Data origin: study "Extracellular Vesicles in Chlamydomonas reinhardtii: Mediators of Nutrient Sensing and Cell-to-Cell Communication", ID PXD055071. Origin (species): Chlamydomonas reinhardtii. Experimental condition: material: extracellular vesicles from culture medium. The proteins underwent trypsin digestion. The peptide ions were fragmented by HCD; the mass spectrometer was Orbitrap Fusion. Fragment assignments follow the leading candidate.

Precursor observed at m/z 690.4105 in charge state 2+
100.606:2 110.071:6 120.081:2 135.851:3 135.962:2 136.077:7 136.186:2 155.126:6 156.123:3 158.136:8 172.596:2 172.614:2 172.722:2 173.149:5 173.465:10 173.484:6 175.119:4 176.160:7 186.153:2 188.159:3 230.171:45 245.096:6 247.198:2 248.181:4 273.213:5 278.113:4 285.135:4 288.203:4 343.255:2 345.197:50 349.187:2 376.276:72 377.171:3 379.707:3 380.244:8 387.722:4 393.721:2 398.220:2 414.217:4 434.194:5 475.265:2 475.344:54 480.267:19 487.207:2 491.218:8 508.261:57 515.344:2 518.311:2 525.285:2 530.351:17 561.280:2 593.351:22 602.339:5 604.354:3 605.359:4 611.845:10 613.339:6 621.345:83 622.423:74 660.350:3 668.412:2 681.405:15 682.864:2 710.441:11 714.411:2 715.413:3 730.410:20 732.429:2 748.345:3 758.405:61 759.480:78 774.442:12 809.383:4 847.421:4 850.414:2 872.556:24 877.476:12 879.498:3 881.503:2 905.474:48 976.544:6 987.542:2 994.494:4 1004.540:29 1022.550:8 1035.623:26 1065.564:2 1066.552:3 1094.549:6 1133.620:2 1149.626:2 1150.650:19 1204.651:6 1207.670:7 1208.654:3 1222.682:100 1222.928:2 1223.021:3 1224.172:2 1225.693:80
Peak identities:
376.276,y1
475.344,y2
759.480,y4
380.244,y4²⁺
872.556,y5
1035.623,y6
518.311,y6²⁺
345.197,b1
508.261,b2
621.345,b3
758.405,b4
379.707,b4²⁺
905.474,b5
1004.540,b6
480.267,a2
593.351,a3
730.410,a4
877.476,a5
976.544,a6
681.405,p-H2O²⁺
285.135,int. HF
398.220,int. LHF
414.217,int. YLH
561.280,int. YLHF
110.071,H immonium
120.081,F immonium
136.077,Y immonium
230.171,cleaved tag
Likeliest peptide: [TMT6plex]-DYLHFVK[TMT6plex] [almost certain]
Chemical formula: C61[13C]8H104N12[15N]2O15
Calculated monoisotopic mass: 1378.8015 Da
Precursor error: +3.6 ppm
Matched intensity: 58%